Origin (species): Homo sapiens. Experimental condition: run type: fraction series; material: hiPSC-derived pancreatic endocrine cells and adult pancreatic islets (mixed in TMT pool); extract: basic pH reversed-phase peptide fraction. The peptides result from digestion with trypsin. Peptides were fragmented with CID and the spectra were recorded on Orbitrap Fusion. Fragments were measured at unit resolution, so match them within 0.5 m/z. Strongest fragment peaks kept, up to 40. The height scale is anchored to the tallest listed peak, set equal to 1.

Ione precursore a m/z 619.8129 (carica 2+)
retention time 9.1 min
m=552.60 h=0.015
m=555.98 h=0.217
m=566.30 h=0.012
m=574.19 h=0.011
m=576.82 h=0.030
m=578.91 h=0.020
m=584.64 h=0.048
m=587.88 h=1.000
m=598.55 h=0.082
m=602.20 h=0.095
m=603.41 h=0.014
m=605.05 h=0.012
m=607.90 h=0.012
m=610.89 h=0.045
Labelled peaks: 610.89 -> prec-H2O++
Best hit: (tmt)-LM(ox)NQM(ox)NAR, probability 60%